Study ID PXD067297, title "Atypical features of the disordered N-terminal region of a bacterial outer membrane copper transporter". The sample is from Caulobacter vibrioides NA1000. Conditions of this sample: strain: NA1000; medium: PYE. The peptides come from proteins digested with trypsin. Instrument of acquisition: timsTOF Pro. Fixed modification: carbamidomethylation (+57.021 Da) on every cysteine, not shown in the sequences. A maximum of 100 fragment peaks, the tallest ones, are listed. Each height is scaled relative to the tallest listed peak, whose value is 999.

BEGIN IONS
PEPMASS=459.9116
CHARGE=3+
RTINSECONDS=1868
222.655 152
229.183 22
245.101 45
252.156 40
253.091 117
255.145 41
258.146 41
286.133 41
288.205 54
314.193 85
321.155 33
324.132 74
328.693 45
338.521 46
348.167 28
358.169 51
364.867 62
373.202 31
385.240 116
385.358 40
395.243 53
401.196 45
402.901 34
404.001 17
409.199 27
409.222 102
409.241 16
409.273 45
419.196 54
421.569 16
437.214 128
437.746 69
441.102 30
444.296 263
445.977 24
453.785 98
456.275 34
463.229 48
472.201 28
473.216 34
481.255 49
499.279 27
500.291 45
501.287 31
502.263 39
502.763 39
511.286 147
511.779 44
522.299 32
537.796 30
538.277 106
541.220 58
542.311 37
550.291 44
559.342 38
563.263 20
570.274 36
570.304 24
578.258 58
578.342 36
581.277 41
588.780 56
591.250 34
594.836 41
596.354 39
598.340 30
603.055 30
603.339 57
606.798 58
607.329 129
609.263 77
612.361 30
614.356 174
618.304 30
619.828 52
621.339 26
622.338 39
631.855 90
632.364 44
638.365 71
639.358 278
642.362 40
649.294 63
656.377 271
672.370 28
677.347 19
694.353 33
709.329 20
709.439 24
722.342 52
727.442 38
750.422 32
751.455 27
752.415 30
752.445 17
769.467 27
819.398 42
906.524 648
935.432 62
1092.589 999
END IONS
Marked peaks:
mz,ion
222.655,y_3++
253.091,DH internal
258.146,a_3
314.193,y_2-NH3
324.132,ADH internal
328.693,y_5++
364.867,y_9+++
385.240,y_6++
401.196,b_8-H2O++
421.569,y_11+++
437.214,LADH internal
444.296,y_3
463.229,DHLP internal
472.201,b_5
502.763,y_8-NH3++
511.286,y_8++
537.796,y_9-H2O++
538.277,y_9-NH3++
542.311,y_4-NH3
591.250,b_6-H2O
594.836,y_10-NH3++
603.339,y_10++
609.263,b_6
631.855,y_11++
638.365,y_5-H2O
639.358,y_5-NH3
656.377,y_5
694.353,a_7
722.342,b_7
751.455,y_6-H2O
752.445,y_6-NH3
769.467,y_6
819.398,b_8
906.524,y_7
1092.589,y_9
ID: DGLADHLPDLRR
Confidence: near certain, 99%
Mods: none; Calculated monoisotopic mass: 1376.7161 Da; Precursor mass error: -2.2 ppm; Intensity explained: 61%; Backbone bonds with an ion: 9 of 11; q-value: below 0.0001; Protein match: Metallophosphatase domain protein (CCNA_03353, A0A0H3CEN8); Location: 20-31; Species: Caulobacter vibrioides; Observed mass: 1376.713 Da